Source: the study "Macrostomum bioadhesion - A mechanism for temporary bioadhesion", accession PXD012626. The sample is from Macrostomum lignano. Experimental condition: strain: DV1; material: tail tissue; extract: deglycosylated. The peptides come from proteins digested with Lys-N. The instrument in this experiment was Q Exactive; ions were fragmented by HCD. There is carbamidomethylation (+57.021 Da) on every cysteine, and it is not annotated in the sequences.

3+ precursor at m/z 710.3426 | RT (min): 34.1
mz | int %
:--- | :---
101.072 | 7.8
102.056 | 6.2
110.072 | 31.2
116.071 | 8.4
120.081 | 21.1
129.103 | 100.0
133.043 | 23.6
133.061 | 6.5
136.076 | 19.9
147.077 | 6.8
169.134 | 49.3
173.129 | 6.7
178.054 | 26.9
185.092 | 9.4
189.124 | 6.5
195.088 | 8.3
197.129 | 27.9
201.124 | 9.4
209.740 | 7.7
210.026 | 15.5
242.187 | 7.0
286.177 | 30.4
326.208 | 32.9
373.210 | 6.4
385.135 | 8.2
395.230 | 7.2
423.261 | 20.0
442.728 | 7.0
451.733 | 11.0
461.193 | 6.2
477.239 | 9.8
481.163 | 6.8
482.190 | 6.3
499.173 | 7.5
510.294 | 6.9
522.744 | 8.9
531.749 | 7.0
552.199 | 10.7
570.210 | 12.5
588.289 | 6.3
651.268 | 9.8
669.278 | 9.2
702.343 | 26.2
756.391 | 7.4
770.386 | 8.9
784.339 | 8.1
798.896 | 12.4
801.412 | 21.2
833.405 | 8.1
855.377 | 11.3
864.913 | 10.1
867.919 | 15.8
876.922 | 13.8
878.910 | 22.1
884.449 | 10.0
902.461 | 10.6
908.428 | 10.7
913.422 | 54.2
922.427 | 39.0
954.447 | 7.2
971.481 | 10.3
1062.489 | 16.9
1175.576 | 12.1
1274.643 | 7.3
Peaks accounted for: 110.072 = immonium H; 133.043 = immonium C(cam); 189.124 = y2; 242.187 = b2; 286.177 = y3; 373.210 = y4; 442.728 = b10-H2O(2+); 451.733 = b10(2+); 522.744 = b11-H2O(2+); 531.749 = b11(2+); 588.289 = b12(2+); 702.343 = b8; 770.386 = b16(2+); 784.339 = y8; 798.896 = b17(2+); 801.412 = b9; 855.377 = y9; 878.910 = b18(2+); 884.449 = b10-H2O; 902.461 = b10; 913.422 = b19-H2O(2+); 922.427 = b19(2+); 954.447 = y10; 1062.489 = b11; 1175.576 = b12; 1274.643 = b13
Match: KLSGSGGDVTCLVAGHGCSPVA (confidence 99%)
Share of listed intensity explained: 42%; Bond coverage: 13 of 21; Precursor neutral mass: 2128.006 Da; Order not shown by the fragments: K1-L2, S3-D8, G15-H16, V21-A22